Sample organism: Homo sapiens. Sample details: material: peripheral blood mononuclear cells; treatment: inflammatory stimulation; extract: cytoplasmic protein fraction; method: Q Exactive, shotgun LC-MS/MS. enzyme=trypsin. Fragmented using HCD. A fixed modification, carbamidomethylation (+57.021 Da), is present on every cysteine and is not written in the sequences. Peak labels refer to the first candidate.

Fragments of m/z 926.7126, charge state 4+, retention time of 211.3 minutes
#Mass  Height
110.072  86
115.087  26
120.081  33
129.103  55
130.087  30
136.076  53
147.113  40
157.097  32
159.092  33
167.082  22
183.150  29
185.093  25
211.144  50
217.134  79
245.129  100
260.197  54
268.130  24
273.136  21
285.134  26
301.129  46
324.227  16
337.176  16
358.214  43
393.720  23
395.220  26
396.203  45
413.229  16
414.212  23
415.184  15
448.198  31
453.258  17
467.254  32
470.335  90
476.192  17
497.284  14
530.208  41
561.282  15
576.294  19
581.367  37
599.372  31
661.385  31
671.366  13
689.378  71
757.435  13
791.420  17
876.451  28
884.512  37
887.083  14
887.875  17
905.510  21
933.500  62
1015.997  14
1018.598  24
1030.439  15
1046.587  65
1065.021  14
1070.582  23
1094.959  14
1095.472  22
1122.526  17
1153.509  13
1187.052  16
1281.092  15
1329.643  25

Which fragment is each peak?
  110.07 immonium H
  120.08 immonium F
  129.10 y1-H2O
  130.09 y1-NH3
  136.08 immonium Y
  147.11 y1
  157.10 PS-CO internal
  159.09 immonium W
  167.08 PS-H2O internal
  183.15 LP-CO internal
  185.09 PS internal
  211.14 LP internal
  217.13 PF-CO internal
  245.13 PF internal
  260.20 y2
  273.14 HY-CO internal
  285.13 FH internal
  301.13 HY internal
  324.23 PLL internal
  358.21 LPF internal
  393.72 b6++
  395.22 b3-H2O
  396.20 b3-NH3
  413.23 b3
  414.21 HYL internal
  415.18 PSTE internal
  448.20 FHY internal
  467.25 b7++
  470.34 y4
  530.21 PSTED internal
  561.28 FHYL internal
  576.29 b4
  581.37 y5-H2O
  599.37 y5
  661.39 a5
  671.37 b5-H2O
  689.38 b5
  876.45 y14++
  884.51 y8
  905.51 a7
  933.50 b7
  1046.59 b8
  1065.02 y17++
  1070.58 y9
  1122.53 y18++
  1187.05 y19++
  1281.09 y21++
  1329.64 y22++

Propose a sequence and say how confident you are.
KFHYLPFLPSTEDVYDCRVEHWGLDEPLLK, 0.99

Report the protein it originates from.
HLA class II histocompatibility antigen, DR alpha chain (HLA-DRA, P01903), residues 172 to 201.